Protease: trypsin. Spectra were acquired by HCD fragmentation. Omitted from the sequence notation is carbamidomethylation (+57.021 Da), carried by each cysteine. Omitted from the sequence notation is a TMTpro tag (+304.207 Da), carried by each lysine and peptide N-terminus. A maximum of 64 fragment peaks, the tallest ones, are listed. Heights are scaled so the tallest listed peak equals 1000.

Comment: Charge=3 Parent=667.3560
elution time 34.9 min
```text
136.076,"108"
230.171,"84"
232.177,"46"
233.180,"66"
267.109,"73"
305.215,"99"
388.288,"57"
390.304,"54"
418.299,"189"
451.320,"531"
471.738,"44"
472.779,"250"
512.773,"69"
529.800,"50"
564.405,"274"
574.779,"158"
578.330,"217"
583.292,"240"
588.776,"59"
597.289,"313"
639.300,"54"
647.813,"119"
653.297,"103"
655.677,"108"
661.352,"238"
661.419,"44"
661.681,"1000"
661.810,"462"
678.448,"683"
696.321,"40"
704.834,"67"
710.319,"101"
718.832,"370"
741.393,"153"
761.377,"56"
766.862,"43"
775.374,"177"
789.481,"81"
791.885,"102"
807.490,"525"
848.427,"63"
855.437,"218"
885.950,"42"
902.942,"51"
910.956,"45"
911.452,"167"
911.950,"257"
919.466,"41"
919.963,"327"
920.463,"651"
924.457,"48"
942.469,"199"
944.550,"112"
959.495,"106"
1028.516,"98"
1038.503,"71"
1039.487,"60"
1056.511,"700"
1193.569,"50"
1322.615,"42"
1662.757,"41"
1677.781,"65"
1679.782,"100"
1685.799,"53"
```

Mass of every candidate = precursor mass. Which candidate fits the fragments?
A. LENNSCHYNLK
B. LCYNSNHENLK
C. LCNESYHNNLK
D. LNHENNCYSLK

LCYNSNHENLK, labeled B. Ion matches (b and y): 9 for A, 20 for B, 10 for C and 6 for D.

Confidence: 99%
Marked peaks: imm. Y (136.076), internal-HE (267.109), intact tag (305.215), a1 (390.304), b1 (418.299), y1 (451.320), y5++ (472.779), y6++ (529.800), y2 (564.405), b2 (578.330), b7-NH3++ (588.776), b7++ (597.289), b8-NH3++ (653.297), p-H2O+++ (661.352), y3-NH3 (661.419), p-NH3+++ (661.681), b8++ (661.810), y3 (678.448), b9-NH3++ (710.319), b9++ (718.832), b3 (741.393), b10-NH3++ (766.862), b10++ (775.374), y4-H2O (789.481), y10++ (791.885), y4 (807.490), b4 (855.437), b5-H2O (924.457), b5 (942.469), y5 (944.550), a6 (1028.516), b6-H2O (1038.503), b6-NH3 (1039.487), b6 (1056.511), b7 (1193.569), b8 (1322.615)